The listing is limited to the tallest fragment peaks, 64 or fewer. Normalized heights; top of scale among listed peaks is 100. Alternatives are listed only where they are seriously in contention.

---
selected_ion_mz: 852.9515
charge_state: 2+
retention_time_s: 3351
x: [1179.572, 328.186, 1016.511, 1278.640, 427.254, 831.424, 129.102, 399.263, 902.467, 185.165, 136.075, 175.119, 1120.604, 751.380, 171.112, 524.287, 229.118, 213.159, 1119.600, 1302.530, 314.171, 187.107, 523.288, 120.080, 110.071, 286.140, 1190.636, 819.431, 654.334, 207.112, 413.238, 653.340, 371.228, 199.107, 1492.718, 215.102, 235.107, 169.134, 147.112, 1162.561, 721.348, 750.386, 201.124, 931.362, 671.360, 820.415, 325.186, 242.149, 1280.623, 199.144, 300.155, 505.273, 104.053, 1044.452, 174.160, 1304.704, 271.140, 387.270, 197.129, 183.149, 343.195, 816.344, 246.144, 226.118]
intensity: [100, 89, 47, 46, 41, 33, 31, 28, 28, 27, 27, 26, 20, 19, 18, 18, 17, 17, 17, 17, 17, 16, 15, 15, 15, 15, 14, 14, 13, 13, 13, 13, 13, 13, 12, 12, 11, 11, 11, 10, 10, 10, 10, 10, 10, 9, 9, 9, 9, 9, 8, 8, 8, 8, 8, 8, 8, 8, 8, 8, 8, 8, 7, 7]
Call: IVDVVYNASNNELVR
Est. probability: 0.99
Modified residues: none
Formula: C74H121N21O25
Precursor error: +2.5 ppm
Bonds covered: 9 of 14
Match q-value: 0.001
Order not shown by the fragments: I1-V2, S9-E12, L13-V14
Assigned peaks: 136.075 = Imm-Y; 175.119 = y1; 185.165 = a2; 187.107 = int. VD-CO; 199.144 = int. VV; 213.159 = b2; 215.102 = int. VD; 314.171 = int. VDV; 328.186 = b3; 387.270 = y3; 399.263 = a4; 413.238 = int. VDVV; 427.254 = b4; 831.424 = y7; 902.467 = y8; 1016.511 = y9; 1179.572 = y10; 1278.640 = y11

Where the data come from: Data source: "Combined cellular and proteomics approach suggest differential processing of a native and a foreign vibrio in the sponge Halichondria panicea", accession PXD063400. Recorded for this sample: organism: Halichondria panicea; material: dissociated sponge cells. The peptides result from digestion with trypsin. Fragmentation: HCD; instrument: Q Exactive Plus.